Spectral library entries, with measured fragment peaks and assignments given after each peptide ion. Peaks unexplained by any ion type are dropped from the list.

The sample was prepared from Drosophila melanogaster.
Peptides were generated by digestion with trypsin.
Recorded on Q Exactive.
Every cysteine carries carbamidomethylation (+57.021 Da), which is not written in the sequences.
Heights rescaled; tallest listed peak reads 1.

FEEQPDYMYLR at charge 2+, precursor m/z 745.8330
m=120.08 h=0.543 imm(F), m=136.08 h=0.139 imm(Y), m=175.12 h=0.136 y1, m=240.10 h=0.149 int. EQ-H2O, m=249.12 h=0.318 a2,
m=258.11 h=0.069 int. EQ, m=277.12 h=0.301 b2, m=288.21 h=0.051 y2, m=406.16 h=0.121 b3, m=479.23 h=0.043 y7++,
m=957.45 h=1.000 y7, m=1068.48 h=0.045 y8-NH3, m=1085.50 h=0.179 y8, m=1214.54 h=0.167 y9
Conf.: 99%

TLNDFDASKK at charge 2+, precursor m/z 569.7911
m=84.08 h=0.048 imm(K-NH3), m=86.10 h=0.102 imm(L/I), m=87.06 h=0.046 imm(N), m=120.08 h=0.029 imm(F), m=129.10 h=0.112 y1-H2O,
m=130.09 h=0.036 y1-NH3, m=147.11 h=0.065 y1, m=187.14 h=1.000 a2, m=215.14 h=0.208 b2, m=216.14 h=0.027 int. SK,
m=228.13 h=0.017 int. LN, m=230.08 h=0.035 int. ND, m=275.21 h=0.031 y2, m=329.18 h=0.019 b3, m=362.24 h=0.042 y3,
m=433.28 h=0.060 y4, m=454.21 h=0.021 y8-NH3++, m=462.73 h=0.059 y8++, m=492.17 h=0.025 int. NDFD, m=510.75 h=0.010 y9-NH3++,
m=519.27 h=0.054 y9++, m=548.30 h=0.050 y5, m=560.79 h=0.033 precursor-H2O++, m=695.37 h=0.124 y6, m=810.40 h=0.128 y7,
m=906.43 h=0.021 y8-H2O, m=907.42 h=0.086 y8-NH3, m=924.44 h=0.490 y8, m=1037.52 h=0.017 y9
Conf.: 99%

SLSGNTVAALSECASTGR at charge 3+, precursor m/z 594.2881
m=173.13 h=1.000 a2, m=175.12 h=0.287 y1, m=183.11 h=0.273 b2-H2O, m=201.12 h=0.586 b2, m=420.22 h=0.349 y4,
m=491.26 h=0.500 y5, m=651.28 h=0.578 y6, m=780.32 h=0.289 y7, m=867.36 h=0.807 y8, m=980.45 h=0.164 y9,
m=1051.49 h=0.214 y10, m=1122.52 h=0.341 y11
Conf.: 99%

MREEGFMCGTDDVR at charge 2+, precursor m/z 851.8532
m=175.12 h=0.145 y1, m=257.16 h=0.022 y2-NH3, m=271.12 h=0.031 b2-NH3, m=274.19 h=1.000 y2, m=389.21 h=0.086 y3,
m=546.23 h=0.033 b4, m=881.36 h=0.036 b7, m=953.38 h=0.034 y8, m=1157.47 h=0.087 y10, m=1314.49 h=0.130 b11,
m=1415.57 h=0.034 y12, m=1429.51 h=0.826 b12
Conf.: 99%